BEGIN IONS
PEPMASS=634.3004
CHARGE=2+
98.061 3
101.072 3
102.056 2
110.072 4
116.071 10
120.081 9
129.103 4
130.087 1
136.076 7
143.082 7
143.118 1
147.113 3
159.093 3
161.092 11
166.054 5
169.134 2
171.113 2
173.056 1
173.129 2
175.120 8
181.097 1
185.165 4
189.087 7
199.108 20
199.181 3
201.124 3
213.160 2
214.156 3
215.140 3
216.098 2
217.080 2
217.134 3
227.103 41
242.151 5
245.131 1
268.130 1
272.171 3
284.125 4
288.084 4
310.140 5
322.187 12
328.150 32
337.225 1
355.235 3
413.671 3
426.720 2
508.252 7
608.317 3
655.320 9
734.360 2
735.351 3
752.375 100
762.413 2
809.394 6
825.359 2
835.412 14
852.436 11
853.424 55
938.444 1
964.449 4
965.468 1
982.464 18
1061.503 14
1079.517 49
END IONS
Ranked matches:
  STPETPFGEFR, probability 99%
Formula: C57H82N14O19; Calculated monoisotopic mass: 1266.5881 Da; Explained intensity: 77%; Observed mass: 1266.586 Da
Marked peaks: Imm-E at 102.06 | Imm-F at 120.08 | a2 at 161.09 | int(TP-CO) at 171.11 | y1 at 175.12 | int(TP-H2O) at 181.10 | b2 at 189.09 | int(TP) at 199.11 | int(PF-CO) at 217.13 | int(PE) at 227.10 | int(PF) at 245.13 | b3-H2O at 268.13 | int(TPE-H2O) at 310.14 | y2 at 322.19 | int(TPE) at 328.15 | y4 at 508.25 | y5 at 655.32 | y6-H2O at 734.36 | y6-NH3 at 735.35 | y6 at 752.38 | y7-H2O at 835.41 | y7 at 853.42 | y8-H2O at 964.45 | y8 at 982.46 | y9-H2O at 1061.50 | y9 at 1079.52

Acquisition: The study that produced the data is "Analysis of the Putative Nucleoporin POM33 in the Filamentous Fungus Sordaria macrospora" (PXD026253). The analysed material came from Sordaria macrospora. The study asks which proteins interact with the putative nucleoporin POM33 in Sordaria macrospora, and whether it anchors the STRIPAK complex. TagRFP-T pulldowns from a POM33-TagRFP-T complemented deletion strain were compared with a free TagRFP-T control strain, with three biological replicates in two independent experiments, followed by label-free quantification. Mycelium grown 3 d in liquid BMM; anti-TagRFP-T immunoprecipitation on Protein G Dynabeads; SDS-PAGE, lanes cut into 4 pieces, tryptic in-gel digestion, C18 StageTips; nanoLC C18 94 min gradient, Q Exactive HF, top10 HCD DDA; MaxQuant LFQ. The sample: material: mycelium; medium: biomalt maize medium (BMM), liquid; time: 3 days growth; extract: anti-TagRFP-T pulldown, in-gel tryptic digest. Cleaved with trypsin. What were the spectra measured on? Q Exactive HF. Processing: isotope clusters collapsed and converted to charge 1; other peaks left as measured.